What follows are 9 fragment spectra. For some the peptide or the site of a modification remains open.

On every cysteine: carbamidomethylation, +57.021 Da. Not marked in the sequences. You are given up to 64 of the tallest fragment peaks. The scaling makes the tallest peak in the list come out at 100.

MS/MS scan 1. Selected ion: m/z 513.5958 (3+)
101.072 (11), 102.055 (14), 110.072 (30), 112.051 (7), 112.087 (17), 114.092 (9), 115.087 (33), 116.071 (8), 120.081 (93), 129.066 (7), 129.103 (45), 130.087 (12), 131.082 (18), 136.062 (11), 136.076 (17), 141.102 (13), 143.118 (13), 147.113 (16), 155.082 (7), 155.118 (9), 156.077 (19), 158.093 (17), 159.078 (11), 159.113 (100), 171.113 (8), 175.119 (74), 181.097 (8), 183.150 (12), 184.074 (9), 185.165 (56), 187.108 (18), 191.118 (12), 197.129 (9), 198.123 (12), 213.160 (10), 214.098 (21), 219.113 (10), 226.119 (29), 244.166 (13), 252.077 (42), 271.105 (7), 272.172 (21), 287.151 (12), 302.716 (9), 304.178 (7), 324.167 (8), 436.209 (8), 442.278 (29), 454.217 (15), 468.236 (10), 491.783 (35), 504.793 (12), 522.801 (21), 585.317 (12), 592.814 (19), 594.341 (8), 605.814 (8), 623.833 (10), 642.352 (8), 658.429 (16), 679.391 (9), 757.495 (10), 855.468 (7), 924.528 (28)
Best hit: IVS(ph)DFRPTTPLGR
Match confidence: very low, 35%
Peak labels:
Imm-R-NH3: 112.09
Imm-F: 120.08
y1-NH3+: 158.09
y1+: 175.12
a2+: 185.17
b2+: 213.16
y4+: 442.28
y9++: 522.80

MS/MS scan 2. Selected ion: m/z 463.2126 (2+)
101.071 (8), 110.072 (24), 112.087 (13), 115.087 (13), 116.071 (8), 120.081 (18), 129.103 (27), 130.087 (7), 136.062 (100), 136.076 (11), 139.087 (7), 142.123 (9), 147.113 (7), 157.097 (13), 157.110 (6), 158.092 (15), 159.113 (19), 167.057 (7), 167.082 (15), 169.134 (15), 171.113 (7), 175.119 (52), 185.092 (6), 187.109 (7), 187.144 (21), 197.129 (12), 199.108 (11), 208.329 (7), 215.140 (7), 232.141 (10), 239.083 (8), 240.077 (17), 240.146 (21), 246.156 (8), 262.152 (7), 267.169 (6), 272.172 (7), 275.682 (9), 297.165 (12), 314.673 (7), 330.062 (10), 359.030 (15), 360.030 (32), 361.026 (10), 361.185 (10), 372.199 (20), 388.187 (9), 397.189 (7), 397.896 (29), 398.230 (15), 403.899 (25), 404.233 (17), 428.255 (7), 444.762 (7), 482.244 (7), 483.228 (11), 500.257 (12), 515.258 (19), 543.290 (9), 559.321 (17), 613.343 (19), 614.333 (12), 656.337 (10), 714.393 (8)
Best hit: no reliable match

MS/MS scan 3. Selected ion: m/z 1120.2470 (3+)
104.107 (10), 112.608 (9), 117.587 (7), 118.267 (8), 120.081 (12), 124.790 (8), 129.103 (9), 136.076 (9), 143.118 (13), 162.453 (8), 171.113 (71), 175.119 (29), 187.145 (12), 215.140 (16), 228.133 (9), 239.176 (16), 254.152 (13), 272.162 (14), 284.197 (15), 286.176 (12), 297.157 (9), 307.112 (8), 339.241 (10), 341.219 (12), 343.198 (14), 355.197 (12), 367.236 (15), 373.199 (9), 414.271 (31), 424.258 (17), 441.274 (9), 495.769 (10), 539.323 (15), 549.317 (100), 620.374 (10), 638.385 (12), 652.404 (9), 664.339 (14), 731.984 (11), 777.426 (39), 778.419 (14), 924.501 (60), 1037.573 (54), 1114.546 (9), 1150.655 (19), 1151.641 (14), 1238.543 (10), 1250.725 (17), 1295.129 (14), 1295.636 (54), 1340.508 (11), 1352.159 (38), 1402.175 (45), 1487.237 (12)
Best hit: no confident match

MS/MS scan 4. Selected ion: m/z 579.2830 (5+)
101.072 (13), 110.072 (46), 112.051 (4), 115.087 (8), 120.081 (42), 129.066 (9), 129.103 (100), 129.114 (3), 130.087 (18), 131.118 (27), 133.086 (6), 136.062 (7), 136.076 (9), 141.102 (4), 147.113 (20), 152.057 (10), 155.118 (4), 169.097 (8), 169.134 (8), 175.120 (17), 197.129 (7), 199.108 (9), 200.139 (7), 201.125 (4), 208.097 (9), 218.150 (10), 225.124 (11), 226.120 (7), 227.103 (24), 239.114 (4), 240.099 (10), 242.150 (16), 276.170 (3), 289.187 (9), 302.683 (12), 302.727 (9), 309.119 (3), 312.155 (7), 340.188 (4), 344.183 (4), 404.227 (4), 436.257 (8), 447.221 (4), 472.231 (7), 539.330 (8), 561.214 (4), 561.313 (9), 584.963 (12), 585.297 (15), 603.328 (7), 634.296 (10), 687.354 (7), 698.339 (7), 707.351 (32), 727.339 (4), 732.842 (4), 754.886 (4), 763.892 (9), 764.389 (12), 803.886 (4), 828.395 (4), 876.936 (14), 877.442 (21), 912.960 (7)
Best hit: no confident match

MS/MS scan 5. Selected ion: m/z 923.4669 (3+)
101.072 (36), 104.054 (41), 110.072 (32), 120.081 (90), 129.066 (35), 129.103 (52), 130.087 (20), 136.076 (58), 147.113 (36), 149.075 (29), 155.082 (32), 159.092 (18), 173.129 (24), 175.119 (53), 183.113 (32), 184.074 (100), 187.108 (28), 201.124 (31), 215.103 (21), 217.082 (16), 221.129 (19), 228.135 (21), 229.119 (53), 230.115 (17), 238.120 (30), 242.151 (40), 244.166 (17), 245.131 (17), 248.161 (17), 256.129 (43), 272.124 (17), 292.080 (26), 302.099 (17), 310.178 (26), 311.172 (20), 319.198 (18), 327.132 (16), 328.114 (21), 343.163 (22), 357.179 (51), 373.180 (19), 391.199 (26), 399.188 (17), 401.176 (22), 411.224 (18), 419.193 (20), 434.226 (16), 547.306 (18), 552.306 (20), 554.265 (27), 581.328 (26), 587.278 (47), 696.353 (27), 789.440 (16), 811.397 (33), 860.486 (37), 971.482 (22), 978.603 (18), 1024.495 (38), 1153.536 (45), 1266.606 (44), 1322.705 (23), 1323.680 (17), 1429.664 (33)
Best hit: GEDVIITVPVGTVVSEISRDDPEGER
Match confidence: low, 60%
Other possibilities: KPSSMSRPPSVAGTRSNSSMRPPPTR (very low, 5%)
Peak labels under the best match:
y1+: 175.12
b3+: 302.10
y5+: 587.28
y18++: 971.48

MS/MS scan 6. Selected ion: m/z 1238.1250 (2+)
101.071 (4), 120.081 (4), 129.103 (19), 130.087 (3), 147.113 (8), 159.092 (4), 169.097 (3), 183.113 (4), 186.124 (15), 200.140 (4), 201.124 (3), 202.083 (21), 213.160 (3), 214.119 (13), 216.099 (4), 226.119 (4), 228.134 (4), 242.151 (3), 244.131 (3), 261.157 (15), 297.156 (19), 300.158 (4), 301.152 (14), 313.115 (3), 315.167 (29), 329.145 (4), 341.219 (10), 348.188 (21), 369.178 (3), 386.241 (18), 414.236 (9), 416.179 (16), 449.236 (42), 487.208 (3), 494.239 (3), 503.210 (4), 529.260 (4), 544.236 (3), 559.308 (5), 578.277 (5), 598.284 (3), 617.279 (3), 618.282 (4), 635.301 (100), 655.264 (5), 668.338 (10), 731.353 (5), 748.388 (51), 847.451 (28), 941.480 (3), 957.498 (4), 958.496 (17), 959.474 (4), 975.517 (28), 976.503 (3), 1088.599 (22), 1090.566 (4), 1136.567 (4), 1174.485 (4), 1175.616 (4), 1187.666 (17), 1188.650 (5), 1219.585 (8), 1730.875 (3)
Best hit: no peptide assigned

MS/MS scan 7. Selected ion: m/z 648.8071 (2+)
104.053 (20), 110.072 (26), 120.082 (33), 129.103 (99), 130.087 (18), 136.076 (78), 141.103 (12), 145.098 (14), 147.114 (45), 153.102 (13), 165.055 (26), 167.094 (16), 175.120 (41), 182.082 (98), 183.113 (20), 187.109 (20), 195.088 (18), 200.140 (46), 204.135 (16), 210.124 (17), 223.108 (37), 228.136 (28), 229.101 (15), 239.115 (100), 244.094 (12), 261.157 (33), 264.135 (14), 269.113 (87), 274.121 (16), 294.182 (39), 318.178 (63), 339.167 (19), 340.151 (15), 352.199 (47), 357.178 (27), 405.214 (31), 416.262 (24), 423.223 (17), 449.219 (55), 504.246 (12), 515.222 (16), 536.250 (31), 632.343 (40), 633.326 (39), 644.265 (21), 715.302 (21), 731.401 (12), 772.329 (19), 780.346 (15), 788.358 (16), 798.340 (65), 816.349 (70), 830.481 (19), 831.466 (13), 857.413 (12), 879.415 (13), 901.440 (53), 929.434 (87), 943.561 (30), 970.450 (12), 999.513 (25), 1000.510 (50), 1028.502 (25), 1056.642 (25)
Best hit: unknown

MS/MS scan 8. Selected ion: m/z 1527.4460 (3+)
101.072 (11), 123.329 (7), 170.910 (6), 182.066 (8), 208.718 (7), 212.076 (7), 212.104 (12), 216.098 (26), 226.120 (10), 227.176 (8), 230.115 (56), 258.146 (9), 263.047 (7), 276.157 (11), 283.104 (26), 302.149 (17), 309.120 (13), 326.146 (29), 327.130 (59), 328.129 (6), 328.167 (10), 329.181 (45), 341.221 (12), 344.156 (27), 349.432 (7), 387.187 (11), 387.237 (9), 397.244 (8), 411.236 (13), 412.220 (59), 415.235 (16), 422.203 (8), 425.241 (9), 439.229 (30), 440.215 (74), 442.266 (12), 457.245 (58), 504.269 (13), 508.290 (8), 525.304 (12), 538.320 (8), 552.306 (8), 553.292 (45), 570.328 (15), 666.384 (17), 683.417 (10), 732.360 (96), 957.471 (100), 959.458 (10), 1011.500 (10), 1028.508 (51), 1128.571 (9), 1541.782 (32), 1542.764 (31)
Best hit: no peptide assigned

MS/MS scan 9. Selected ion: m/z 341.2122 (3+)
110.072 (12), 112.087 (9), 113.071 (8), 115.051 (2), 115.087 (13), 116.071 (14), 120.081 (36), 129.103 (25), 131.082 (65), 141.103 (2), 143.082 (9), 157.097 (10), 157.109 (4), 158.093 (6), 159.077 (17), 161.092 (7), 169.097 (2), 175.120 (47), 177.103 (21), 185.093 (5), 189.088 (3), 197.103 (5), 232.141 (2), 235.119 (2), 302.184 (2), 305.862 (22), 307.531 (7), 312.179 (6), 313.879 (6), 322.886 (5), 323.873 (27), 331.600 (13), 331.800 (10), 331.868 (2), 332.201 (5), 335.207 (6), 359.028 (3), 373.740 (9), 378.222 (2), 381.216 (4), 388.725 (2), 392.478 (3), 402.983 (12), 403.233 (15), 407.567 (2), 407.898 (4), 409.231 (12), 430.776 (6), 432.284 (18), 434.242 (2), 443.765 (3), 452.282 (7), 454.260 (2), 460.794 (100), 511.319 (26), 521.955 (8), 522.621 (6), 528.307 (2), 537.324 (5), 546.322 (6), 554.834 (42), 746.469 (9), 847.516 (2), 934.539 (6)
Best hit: unknown

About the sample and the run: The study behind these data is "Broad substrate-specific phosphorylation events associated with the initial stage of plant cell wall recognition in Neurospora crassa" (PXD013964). The sample comes from Neurospora crassa. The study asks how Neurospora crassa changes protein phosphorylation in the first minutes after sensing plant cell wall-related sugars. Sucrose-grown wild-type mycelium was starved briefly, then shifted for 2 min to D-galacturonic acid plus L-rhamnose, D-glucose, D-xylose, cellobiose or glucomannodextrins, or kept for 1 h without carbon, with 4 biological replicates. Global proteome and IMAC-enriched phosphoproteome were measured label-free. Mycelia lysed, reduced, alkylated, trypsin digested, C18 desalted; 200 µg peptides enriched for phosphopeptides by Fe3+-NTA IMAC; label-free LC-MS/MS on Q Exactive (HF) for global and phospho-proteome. Enzymatic digestion was performed using trypsin.